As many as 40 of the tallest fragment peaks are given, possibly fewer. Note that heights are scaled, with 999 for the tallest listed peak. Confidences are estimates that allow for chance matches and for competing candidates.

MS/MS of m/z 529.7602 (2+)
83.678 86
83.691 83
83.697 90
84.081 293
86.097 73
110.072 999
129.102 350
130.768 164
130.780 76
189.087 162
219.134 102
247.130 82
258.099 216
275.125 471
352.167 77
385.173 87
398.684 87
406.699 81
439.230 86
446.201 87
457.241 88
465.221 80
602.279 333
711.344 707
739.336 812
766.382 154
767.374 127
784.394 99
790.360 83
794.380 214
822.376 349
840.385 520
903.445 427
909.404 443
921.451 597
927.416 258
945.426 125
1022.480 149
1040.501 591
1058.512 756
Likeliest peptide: HHQQAHTSL
Certainty: 0.99
Modified residues: none; Molecular formula: C44H67N17O14; Theoretical neutral mass: 1057.5053 Da; Precursor mass error: +0.5 ppm; Explained intensity: 73%; Cleavages seen: 6 of 8; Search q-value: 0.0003; From protein: Ubiquitin-like modifier-activating enzyme 7 (UBA7, P41226); Stretches of unproven order: Q3-A5
Peak identities: imm(H) (110.072), b6 (739.336), p (1058.512), a6 (711.344), y8 (921.451), b7 (840.385), b2 (275.125), b8-H2O (909.404), y8-H2O (903.445), b7-H2O (822.376), b5 (602.279), b8 (927.416), TS internal (189.087), y7-H2O (766.382), y7-NH3 (767.374), y2 (219.134), y7 (784.394), y4 (457.241), b3-H2O (385.173), y4-H2O (439.230), a2 (247.130), HQQA internal (465.221), imm(L/I) (86.097)

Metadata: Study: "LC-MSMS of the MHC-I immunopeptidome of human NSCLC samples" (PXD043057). The specimen is from Homo sapiens. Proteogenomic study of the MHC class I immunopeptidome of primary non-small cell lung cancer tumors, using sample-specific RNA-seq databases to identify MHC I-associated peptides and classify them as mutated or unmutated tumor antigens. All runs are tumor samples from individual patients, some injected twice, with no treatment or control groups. Experimental condition: material: lung tumor tissue; clinical group: non-small cell lung carcinoma; extract: MHC class I immunoprecipitation (W6/32), eluted peptides. Protease digestion: not performed. These spectra were measured on orbitrap.